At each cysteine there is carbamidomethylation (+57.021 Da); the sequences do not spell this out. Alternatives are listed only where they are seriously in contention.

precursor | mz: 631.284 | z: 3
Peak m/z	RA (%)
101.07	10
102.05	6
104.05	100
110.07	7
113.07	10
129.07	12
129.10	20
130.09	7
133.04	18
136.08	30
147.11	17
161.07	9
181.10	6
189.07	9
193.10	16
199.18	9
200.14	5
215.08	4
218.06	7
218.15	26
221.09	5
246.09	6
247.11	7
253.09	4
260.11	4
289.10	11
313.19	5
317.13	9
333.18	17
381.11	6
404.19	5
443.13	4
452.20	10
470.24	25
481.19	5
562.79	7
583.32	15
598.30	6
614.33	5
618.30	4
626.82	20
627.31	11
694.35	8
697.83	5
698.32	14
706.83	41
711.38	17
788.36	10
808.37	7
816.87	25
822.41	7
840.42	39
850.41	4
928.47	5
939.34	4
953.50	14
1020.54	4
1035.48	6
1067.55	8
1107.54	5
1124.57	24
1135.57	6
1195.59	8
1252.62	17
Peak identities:
- a_2, 101.07
- E immonium, 102.05
- M immonium, 104.05
- H immonium, 110.07
- b_2, 129.07
- y_1-H2O, 129.10
- y_1-NH3, 130.09
- C(cam) immonium, 133.04
- Y immonium, 136.08
- y_1, 147.11
- GM-CO internal, 161.07
- GM internal, 189.07
- GY-CO internal, 193.10
- y_2-H2O, 200.14
- CG internal, 218.06
- y_2, 218.15
- GY internal, 221.09
- GMG internal, 246.09
- HD internal, 253.09
- b_3, 260.11
- CGA internal, 289.10
- b_4, 317.13
- y_3, 333.18
- y_4, 470.24
- y_10++, 562.79
- y_5, 583.32
- y_11++, 598.30
- y_12-NH3++, 618.30
- y_12++, 626.82
- y_6-NH3, 694.35
- y_13-H2O++, 697.83
- y_13-NH3++, 698.32
- y_13++, 706.83
- y_6, 711.38
- y_14++, 788.36
- y_15++, 816.87
- y_7-H2O, 822.41
- y_7, 840.42
- b_10, 939.34
- y_8, 953.50
- y_9, 1067.55
- y_10-NH3, 1107.54
- y_10, 1124.57
- y_12, 1252.62
Likeliest peptide: AGMGYCGAGNIEQLHDAK (confident, 99%)
Formula: C78H122N24O27S2
Theoretical neutral mass: 1890.8353 Da
Intensity explained: 84%
Backbone bonds with an ion: 16 of 17
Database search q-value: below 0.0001
Protein: Inosine-5'-monophosphate dehydrogenase (guaB, A0A412XZW3)
Protein positions: 444-461
Measured neutral mass: 1890.830 Da
Order not fixed by the main ion series: A1-G2

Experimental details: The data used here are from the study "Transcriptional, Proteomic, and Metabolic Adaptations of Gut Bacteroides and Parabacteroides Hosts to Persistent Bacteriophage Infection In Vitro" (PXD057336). Pellets and lyophilized supernatants were lysed in SDS/TEAB, reduced with DTT, alkylated with IAA and trypsin-digested on S-Trap columns. 1D nanoLC-MS/MS ran on a 75 cm C18 column with a 140 min gradient on an Orbitrap Exploris 480, top-15 DDA. Protease used: trypsin. Setup: Orbitrap Exploris 480, HCD.